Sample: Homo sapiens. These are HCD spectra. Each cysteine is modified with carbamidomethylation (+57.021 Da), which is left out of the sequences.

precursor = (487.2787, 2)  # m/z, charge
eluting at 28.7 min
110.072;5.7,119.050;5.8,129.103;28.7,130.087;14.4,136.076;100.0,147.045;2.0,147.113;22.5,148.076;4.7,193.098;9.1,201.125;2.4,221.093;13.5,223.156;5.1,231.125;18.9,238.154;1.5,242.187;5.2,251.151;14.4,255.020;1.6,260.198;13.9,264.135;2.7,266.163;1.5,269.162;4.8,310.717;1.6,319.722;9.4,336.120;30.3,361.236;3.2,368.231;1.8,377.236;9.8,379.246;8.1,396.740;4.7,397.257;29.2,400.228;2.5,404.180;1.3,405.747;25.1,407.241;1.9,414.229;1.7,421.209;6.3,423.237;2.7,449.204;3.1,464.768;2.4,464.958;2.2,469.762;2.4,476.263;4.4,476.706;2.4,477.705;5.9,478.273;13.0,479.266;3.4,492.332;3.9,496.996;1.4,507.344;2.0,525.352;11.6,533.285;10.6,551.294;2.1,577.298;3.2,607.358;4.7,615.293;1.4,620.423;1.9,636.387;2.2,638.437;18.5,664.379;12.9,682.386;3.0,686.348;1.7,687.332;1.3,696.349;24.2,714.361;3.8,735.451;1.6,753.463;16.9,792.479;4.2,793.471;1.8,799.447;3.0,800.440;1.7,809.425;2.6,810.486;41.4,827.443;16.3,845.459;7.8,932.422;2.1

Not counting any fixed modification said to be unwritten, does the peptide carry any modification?
No, none.

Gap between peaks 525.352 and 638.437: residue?
Gap of 113.085 observed, consistent with residue mass 113.084 for leucine or isoleucine (L/I).

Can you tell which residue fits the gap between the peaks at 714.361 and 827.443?
The match is leucine or isoleucine (L/I): gap 113.082, residue mass 113.084.

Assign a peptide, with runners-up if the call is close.
- YGDLKHLK: 0.99

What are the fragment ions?
| m/z | ion |
|---|---|
| 147.11 | y1 +K |
| 260.20 | y2 +L |
| 397.26 | y3 +H |
| 525.35 | y4 +K |
| 638.44 | y5 +L |
| 319.72 | y5^2+ |
| 753.46 | y6 +D |
| 377.24 | y6^2+ |
| 810.49 | y7 +G |
| 405.75 | y7^2+ |
| 221.09 | b2 +YG |
| 336.12 | b3 +D |
| 449.20 | b4 +L |
| 577.30 | b5 +K |
| 714.36 | b6 +H |
| 827.44 | b7 +L |
| 414.23 | b7^2+ |
| 129.10 | y1-H2O |
| 130.09 | y1-NH3 |
| 242.19 | y2-H2O |
| 379.25 | y3-H2O |
| 507.34 | y4-H2O |
| 735.45 | y6-H2O |
| 368.23 | y6-H2O^2+ |
| 792.48 | y7-H2O |
| 396.74 | y7-H2O^2+ |
| 696.35 | b6-H2O |
| 193.10 | a2 |
| 421.21 | a4 |
| 799.45 | a7 |
| 478.27 | prec-H2O^2+ |
| 223.16 | internal HL-CO |
| 251.15 | internal HL |
| 266.16 | internal KH |
| 492.33 | internal LKHL |
| 110.07 | imm H |
| 136.08 | imm Y |

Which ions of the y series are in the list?
y1, y2, y3, y4, y5, y6 and y7.

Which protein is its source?
Succinate dehydrogenase [ubiquinone] flavoprotein subunit, mitochondrial (SDHA, P31040), residues 543 to 550.